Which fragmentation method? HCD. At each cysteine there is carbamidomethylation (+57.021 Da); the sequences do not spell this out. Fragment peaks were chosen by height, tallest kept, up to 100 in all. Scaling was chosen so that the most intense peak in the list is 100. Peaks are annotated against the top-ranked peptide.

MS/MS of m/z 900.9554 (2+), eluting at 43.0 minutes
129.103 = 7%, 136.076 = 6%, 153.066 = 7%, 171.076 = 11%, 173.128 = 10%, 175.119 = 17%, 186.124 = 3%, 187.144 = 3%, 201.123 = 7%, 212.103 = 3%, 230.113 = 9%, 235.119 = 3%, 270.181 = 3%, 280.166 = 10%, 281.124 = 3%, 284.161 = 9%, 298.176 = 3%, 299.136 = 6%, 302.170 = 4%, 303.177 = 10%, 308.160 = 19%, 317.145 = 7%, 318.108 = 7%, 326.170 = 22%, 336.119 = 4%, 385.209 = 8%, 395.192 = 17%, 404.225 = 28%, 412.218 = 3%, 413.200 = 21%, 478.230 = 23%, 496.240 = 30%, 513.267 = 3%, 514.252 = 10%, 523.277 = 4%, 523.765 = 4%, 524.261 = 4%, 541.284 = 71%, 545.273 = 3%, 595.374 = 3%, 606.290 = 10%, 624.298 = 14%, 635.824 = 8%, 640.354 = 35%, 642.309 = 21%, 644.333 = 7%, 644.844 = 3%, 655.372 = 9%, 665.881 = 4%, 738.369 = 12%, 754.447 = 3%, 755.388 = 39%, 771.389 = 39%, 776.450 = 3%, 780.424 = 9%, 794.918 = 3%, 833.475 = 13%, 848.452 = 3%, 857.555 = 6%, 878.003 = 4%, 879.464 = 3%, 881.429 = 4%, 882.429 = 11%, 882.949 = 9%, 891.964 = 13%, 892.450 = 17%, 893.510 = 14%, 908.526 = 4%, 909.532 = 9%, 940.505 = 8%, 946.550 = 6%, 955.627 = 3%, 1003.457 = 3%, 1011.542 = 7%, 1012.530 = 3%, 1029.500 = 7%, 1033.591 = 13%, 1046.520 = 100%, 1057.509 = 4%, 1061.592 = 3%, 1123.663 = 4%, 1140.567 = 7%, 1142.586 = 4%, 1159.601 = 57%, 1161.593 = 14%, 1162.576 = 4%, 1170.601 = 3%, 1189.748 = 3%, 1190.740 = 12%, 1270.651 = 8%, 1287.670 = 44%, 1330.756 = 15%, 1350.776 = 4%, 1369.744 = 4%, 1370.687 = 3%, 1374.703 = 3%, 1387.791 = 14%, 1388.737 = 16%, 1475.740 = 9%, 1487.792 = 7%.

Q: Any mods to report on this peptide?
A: Yep: cyclisation to pyroglutamate on the N-terminus.

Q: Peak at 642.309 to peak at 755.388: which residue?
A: gap=113.079; residue=leucine or isoleucine (L/I); residue mass=113.084

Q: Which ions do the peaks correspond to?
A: y8 1046.520; y4 541.284; y9 1159.601; y10 1287.670; y6 771.389; b7 755.388; y5 640.354; b5-H2O 496.240; y3 404.225; b3 326.170; b6 642.309; b4 413.200; b3-H2O 308.160; y1 175.119; b4-H2O 395.192; precursor-NH3++ 892.450; b6-H2O 624.298; precursor-H2O++ 891.964; y12++ 738.369; y7-NH3 882.429; b5 514.252; y2 303.177; y12 1475.740; int. TQ 230.113; y10-NH3++ 635.824; a4 385.209; y10-NH3 1270.651; y10++ 644.333; int. STQ 317.145; y8-NH3 1029.500; int. STQ-H2O 299.136; y4-H2O 523.277; y4-NH3 524.261; y8++ 523.765; y9-NH3 1142.586; y7-H2O 881.429; y13++ 794.918; int. TQ-H2O 212.103; y11-H2O 1370.687; a3 298.176

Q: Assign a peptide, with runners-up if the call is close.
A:
  [-17.0265]-QTLSTQLFQMVHTQR | 99%
Looks chimeric with: SLTLGPSLSLGSISGVSVK, 2+, precursor 901.52. Ions: b2 201.123; b3 302.170; y8 776.450; y9 833.475; y10 946.550; y11 1033.591; y14 1330.756